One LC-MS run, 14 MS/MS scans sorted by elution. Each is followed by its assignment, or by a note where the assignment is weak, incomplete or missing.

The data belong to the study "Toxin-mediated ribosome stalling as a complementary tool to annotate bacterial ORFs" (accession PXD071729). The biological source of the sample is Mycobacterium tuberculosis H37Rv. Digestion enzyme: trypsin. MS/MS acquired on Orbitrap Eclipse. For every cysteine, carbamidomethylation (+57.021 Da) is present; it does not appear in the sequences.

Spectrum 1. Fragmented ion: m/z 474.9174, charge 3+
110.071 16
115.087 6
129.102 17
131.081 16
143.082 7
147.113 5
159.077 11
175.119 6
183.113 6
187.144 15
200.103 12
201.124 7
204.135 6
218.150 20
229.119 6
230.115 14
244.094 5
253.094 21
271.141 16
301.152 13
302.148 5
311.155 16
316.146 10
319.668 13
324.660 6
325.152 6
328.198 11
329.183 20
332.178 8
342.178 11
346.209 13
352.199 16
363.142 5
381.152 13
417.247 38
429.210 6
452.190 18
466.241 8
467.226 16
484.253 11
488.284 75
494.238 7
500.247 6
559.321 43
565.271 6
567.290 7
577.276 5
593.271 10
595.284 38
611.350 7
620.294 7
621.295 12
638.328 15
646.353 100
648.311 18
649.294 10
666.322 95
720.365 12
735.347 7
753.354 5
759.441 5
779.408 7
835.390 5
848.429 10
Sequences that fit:
1) SIGQAVFAADRMR with an M+1 precursor, unlikely
Fragment matches: [(316.146, "y5-NH3++"), (848.429, "y7-H2O"), (201.124, "b2"), (175.119, "y1"), (324.660, "y5++"), (183.113, "b2-H2O")]

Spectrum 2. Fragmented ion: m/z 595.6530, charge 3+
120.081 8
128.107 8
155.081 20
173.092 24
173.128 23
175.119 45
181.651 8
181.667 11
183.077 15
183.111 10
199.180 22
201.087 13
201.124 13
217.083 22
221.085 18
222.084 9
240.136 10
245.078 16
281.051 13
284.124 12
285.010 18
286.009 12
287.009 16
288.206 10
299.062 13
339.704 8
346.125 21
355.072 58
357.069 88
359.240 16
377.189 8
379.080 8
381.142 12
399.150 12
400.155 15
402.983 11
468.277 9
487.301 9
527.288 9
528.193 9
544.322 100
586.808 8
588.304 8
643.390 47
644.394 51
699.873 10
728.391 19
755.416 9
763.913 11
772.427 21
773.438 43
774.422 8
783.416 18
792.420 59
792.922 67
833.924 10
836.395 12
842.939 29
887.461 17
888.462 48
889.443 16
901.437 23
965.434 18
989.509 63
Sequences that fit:
1) VTGAGSTVAVSLASDHRR with an M+1 precursor, probable
Mods: none
Fragment matches: [(792.922, "y16++ 13C"), (792.420, "y16++"), (175.119, "y1"), (842.939, "y17++"), (173.128, "a2"), (728.391, "y14++"), (783.416, "y16-H2O++"), (201.124, "b2"), (763.913, "y15++"), (183.111, "b2-H2O"), (699.873, "y13++"), (240.136, "b3-H2O"), (833.924, "y17-H2O++"), (468.277, "y3")]

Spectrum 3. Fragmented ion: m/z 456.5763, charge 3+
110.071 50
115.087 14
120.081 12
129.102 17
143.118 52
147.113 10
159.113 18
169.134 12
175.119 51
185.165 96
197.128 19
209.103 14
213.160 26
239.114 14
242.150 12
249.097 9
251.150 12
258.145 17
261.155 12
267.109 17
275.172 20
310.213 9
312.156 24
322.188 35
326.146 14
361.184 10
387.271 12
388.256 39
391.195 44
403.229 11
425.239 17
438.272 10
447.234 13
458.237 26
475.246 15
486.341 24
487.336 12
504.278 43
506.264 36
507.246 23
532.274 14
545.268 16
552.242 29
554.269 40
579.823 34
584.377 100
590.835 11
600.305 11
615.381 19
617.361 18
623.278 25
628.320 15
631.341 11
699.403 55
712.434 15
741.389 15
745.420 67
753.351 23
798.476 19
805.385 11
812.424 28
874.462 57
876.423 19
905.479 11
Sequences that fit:
1) AAVLHALM[Oxidation]SPGER, probable
Mods: oxidation on M8
Peptide ends: one end was not made by the enzyme
Fragment matches: [(175.119, "y1"), (110.071, "Imm-H"), (812.424, "y8-CH4SO"), (458.237, "y4"), (507.246, "y9++"), (876.423, "y8"), (545.268, "y5"), (475.246, "y9-CH4SO++"), (741.389, "y7-CH4SO"), (115.087, "a2"), (242.150, "b3"), (805.385, "y7"), (361.184, "y3")]

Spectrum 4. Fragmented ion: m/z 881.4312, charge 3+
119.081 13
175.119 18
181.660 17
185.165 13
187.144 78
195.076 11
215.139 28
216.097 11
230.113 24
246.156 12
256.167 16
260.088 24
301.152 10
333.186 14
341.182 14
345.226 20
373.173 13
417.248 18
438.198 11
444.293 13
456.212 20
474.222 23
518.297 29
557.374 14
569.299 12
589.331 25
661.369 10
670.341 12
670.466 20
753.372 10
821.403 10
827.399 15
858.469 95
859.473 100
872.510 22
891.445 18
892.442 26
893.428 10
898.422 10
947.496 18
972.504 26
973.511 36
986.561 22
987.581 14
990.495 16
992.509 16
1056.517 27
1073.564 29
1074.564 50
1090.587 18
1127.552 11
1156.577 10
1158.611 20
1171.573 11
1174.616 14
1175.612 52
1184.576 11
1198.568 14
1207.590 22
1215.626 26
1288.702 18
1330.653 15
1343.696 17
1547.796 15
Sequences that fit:
1) TQAATRPTNDAGQDGGN[Deamidated]NSDILVVAR, probable
2) TQAATRPTNDAGQDGGNN[Deamidated]SDILVVAR, unlikely
Positional isomers that this scan does not fully resolve.
Mods: deamidation on N17
Fragment matches for the first candidate: [(1056.517, "b10"), (1215.626, "y12"), (230.113, "b2"), (986.561, "y9"), (872.510, "y8"), (456.212, "b5-NH3"), (670.466, "y6"), (345.226, "y3"), (1158.611, "y11"), (175.119, "y1"), (1330.653, "y13"), (557.374, "y5"), (1198.568, "y24-NH3++"), (444.293, "y4"), (246.156, "y2"), (1184.576, "b12"), (1171.573, "y23++"), (1127.552, "b11"), (1156.577, "a12"), (301.152, "b3")]

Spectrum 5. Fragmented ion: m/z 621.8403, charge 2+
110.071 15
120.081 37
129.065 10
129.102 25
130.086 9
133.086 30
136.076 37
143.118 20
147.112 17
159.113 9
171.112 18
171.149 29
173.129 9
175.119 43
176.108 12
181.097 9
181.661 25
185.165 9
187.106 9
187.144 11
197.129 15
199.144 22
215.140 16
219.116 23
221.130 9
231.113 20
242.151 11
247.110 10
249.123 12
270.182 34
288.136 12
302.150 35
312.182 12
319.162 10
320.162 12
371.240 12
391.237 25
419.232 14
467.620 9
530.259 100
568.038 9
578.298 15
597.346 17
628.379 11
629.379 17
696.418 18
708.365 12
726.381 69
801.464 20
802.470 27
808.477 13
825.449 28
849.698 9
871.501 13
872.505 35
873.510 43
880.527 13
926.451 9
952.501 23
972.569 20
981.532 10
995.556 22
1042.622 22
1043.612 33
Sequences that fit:
1) M[Oxidation]VDALVTALHR with an M+1 precursor, likely
Fragment matches: [(175.119, "y1"), (219.116, "a2"), (995.556, "y9"), (696.418, "y6"), (597.346, "y5"), (110.071, "Imm-H"), (880.527, "y8"), (312.182, "y2"), (247.110, "b2")]

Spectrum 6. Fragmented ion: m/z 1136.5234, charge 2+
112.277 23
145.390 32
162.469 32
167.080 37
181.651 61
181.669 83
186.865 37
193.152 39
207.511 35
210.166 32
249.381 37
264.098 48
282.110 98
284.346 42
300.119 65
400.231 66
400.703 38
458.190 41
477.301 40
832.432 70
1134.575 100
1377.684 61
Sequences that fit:
1) DPSVM[Oxidation]NSFGSVSTNPYATGPAR with an M+1 precursor, possible
Fragment matches: [(282.110, "b3-H2O"), (832.432, "y8"), (400.231, "y4"), (300.119, "b3"), (1377.684, "y14")]

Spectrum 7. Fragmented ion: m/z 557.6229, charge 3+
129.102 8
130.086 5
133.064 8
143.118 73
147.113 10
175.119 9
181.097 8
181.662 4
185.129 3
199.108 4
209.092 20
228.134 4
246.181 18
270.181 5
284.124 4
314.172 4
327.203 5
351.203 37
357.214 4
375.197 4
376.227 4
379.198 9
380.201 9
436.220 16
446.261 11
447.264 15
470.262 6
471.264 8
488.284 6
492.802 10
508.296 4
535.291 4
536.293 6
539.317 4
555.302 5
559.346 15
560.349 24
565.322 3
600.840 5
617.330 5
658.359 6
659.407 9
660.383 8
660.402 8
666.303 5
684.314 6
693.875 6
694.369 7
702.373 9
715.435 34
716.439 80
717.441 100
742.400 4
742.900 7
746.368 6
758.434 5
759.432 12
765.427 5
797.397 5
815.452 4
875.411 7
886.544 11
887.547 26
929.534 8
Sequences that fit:
1) GEPADAVTVAAELDRR with an M+1 precursor, probable
Mods: none
Fragment matches: [(175.119, "y1"), (929.534, "y8"), (742.900, "y14++ 13C"), (693.875, "y13++"), (658.359, "y12++"), (600.840, "y11++"), (742.400, "y14++"), (284.124, "b3"), (565.322, "y10++")]

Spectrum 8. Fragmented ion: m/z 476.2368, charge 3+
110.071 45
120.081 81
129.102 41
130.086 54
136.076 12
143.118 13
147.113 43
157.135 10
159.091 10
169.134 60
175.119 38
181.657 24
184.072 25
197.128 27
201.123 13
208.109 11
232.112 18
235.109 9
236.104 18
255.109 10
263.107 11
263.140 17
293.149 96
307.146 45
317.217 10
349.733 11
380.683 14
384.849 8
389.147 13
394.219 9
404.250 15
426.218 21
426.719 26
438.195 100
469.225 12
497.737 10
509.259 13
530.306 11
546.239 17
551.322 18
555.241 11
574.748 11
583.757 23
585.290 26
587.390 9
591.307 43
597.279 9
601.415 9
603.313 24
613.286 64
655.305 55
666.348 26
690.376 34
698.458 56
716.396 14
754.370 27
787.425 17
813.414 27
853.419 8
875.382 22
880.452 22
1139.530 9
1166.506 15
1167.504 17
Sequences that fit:
1) DRFGHFDFSGIK with an M+1 precursor, confident
Mods: none
Fragment matches: [(438.195, "b7++"), (120.081, "Imm-F"), (613.286, "b5"), (130.086, "y1-NH3"), (110.071, "Imm-H"), (307.146, "b5++"), (147.113, "y1"), (129.102, "y1-H2O"), (813.414, "y7"), (585.290, "a5"), (666.348, "y6"), (583.757, "b10++"), (875.382, "b7"), (551.322, "y5"), (1167.504, "b10 13C"), (546.239, "b9-H2O++"), (1166.506, "b10"), (404.250, "y4"), (380.683, "b6++"), (574.748, "b10-H2O++"), (555.241, "b9++"), (255.109, "b2-NH3"), (317.217, "y3"), (235.109, "internal FS")]

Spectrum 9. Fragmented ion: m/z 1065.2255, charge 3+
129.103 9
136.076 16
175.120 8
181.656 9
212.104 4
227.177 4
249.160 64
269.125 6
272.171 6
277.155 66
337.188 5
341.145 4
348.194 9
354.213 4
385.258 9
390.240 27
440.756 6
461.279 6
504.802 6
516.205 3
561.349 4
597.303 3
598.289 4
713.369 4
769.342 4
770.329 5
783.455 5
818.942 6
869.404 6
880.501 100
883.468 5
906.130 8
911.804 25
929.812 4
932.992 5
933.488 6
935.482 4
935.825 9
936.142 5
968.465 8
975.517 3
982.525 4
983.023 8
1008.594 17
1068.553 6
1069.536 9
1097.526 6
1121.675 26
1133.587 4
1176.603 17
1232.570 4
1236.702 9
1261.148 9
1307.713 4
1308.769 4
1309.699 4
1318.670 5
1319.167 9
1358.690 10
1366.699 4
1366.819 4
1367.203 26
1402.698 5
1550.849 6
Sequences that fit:
1) YIIAPN[Deamidated]GLSQGDVVESGANADIKPGNNLPLR, likely
2) YIIAPNGLSQ[Deamidated]GDVVESGANADIKPGNNLPLR, unlikely
Positional isomers that this scan does not fully resolve.
Fragment matches for the first candidate: [(880.501, "y8"), (277.155, "b2"), (249.160, "a2"), (390.240, "b3"), (1121.675, "y10"), (1367.203, "y27++"), (1008.594, "y9"), (136.076, "Imm-Y"), (1358.690, "y27-NH3++"), (935.825, "y28+++ 13C"), (385.258, "y3"), (1319.167, "y26++ 13C"), (1261.148, "y25++"), (1236.702, "y11"), (175.120, "y1"), (983.023, "y19++ 13C"), (269.125, "internal PGN"), (440.756, "y8++"), (933.488, "y18++ 13C"), (1068.553, "y21++"), (504.802, "y9++"), (461.279, "b4"), (818.942, "y16++"), (1402.698, "y28++"), (883.468, "y17++"), (783.455, "y7"), (932.992, "y18++"), (1318.670, "y26++"), (982.525, "y19++"), (341.145, "internal APN[Deamidated]G"), (227.177, "internal II"), (935.482, "y28+++"), (598.289, "internal PN[Deamidated]GLSQ"), (561.349, "y10++")]

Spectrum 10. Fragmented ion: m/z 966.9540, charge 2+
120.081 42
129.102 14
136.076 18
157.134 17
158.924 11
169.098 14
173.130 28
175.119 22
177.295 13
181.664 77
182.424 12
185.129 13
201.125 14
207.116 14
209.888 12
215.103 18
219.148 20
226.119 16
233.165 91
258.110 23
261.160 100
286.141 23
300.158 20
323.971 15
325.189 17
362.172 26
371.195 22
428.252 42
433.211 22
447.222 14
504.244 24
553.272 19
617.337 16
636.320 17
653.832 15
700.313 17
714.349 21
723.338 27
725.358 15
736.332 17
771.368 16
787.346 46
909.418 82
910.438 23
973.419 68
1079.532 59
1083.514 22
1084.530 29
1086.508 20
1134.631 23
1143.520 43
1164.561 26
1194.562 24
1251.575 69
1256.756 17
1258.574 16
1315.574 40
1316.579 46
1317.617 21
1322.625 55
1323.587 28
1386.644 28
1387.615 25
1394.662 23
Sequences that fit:
1) IFVDAAGDGIWSM[Oxidation]YTNR with an M+1 precursor, confident
Mods: oxidation on M13
Fragment matches: [(261.160, "b2"), (233.165, "a2"), (909.418, "y7-CH4SO"), (1251.575, "y11-CH4SO"), (973.419, "y7"), (1079.532, "y9-CH4SO"), (787.346, "y6"), (1316.579, "y11 13C"), (1143.520, "y9"), (120.081, "Imm-F"), (1315.574, "y11"), (723.338, "y6-CH4SO"), (362.172, "internal FVD"), (1194.562, "y10-CH4SO"), (258.110, "internal DAA"), (286.141, "internal VDA"), (175.119, "y1"), (433.211, "internal FVDA"), (1086.508, "y8"), (553.272, "y4"), (136.076, "Imm-Y"), (700.313, "y5"), (617.337, "b6"), (771.368, "b8-H2O"), (1258.574, "y10")]

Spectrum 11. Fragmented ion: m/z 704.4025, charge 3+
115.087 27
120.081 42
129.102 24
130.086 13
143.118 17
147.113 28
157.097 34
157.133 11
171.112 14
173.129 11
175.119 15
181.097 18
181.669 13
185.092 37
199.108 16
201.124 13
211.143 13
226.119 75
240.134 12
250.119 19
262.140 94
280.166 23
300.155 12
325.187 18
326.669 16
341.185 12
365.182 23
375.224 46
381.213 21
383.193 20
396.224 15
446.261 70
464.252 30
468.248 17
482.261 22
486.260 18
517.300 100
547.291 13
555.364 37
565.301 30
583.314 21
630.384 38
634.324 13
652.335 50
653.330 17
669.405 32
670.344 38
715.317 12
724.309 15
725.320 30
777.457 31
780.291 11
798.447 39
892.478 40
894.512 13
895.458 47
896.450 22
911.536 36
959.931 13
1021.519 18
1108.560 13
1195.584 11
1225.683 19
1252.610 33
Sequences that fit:
1) GTVTVVNTLGSGILENPGLLR with an M+1 precursor, probable
Mods: none
Fragment matches: [(798.447, "y7"), (555.364, "y5"), (911.536, "y8"), (669.405, "y6"), (1225.683, "y12"), (175.119, "y1"), (894.512, "y8-NH3"), (240.134, "b3-H2O"), (341.185, "b4-H2O")]

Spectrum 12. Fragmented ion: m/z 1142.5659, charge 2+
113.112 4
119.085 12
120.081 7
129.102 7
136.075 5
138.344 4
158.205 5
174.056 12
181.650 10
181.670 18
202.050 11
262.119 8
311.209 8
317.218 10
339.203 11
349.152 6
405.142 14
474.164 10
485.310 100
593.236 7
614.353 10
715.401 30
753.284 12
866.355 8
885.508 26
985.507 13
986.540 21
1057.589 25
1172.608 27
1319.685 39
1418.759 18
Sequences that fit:
1) W[Dioxidation]ADSFGGLVFDATGITEPAGLK, probable
Mods: dioxidation on W1
Fragment matches: [(485.310, "y5"), (1319.685, "y13"), (715.401, "y7"), (1172.608, "y12"), (885.508, "y9"), (1057.589, "y11"), (986.540, "y10"), (1418.759, "y14"), (405.142, "b3"), (753.284, "b7"), (339.203, "internal PAGL"), (614.353, "y6"), (474.164, "b4-H2O"), (317.218, "y3"), (262.119, "a2"), (866.355, "b8"), (120.081, "Imm-F"), (129.102, "y1-H2O"), (349.152, "internal SFGG")]

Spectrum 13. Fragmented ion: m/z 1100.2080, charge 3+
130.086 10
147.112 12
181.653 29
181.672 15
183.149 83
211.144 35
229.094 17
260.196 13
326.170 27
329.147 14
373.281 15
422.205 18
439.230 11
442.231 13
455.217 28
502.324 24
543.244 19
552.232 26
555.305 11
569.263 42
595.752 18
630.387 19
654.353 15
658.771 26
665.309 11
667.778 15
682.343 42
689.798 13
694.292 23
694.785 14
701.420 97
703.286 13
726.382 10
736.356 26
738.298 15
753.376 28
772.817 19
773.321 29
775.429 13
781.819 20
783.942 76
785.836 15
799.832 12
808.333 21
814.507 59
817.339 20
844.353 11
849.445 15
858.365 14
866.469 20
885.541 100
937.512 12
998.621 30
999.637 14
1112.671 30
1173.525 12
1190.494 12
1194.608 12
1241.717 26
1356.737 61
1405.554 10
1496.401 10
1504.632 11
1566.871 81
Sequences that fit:
1) GGNPLFQSHM[Oxidation]W[Dioxidation]DGSAVPIDENLAIAQELLK, probable
Mods: oxidation on M10 and dioxidation on W11
Fragment matches: [(885.541, "y8"), (701.420, "y6"), (183.149, "internal PL-CO"), (1566.871, "y14"), (783.942, "y14++"), (1356.737, "y12"), (814.507, "y7"), (682.343, "internal PIDENL"), (211.144, "internal PL"), (1112.671, "y10"), (998.621, "y9"), (773.321, "b14-H2O++ 13C"), (455.217, "internal PIDE"), (326.170, "internal PID"), (1241.717, "y11"), (502.324, "y4"), (808.333, "b15-H2O++"), (781.819, "b14++"), (817.339, "b15++"), (630.387, "y5"), (772.817, "b14-H2O++"), (543.244, "b10++"), (422.205, "b5-NH3"), (229.094, "b3"), (373.281, "y3"), (738.298, "b13++"), (329.147, "internal AQE"), (858.365, "b16-NH3++"), (442.231, "internal IAQE"), (260.196, "y2"), (775.429, "y14-NH3++"), (147.112, "y1"), (439.230, "b5"), (130.086, "y1-NH3")]

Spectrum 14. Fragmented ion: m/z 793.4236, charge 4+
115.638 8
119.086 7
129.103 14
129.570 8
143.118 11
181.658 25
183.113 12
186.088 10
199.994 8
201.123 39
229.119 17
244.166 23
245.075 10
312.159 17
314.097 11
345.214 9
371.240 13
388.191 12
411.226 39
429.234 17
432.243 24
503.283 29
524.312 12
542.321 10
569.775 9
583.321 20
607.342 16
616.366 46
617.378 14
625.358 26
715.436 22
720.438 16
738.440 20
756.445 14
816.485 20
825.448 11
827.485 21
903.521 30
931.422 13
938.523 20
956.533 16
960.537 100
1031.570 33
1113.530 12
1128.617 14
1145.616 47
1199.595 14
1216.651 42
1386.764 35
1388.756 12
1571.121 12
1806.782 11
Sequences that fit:
1) EVTVLTLAEIGVESDEVGLANAGSTVLASTPK, confident
Mods: none
Fragment matches: [(960.537, "y10"), (1145.616, "y12"), (616.366, "y6"), (1216.651, "y13"), (201.123, "a2"), (411.226, "b4-H2O"), (1386.764, "y15"), (1031.570, "y11"), (903.521, "y9"), (503.283, "y5"), (625.358, "b6-H2O"), (432.243, "y4"), (244.166, "y2"), (715.436, "y7"), (827.485, "b8"), (938.523, "b9-H2O"), (816.485, "y8"), (738.440, "b7-H2O"), (429.234, "b4"), (229.119, "b2"), (312.159, "b3-H2O"), (956.533, "b9"), (129.103, "y1-H2O"), (756.445, "b7"), (1199.595, "y25-NH3++"), (524.312, "b5-H2O"), (542.321, "b5"), (186.088, "internal AN"), (245.075, "internal DE"), (345.214, "y3")]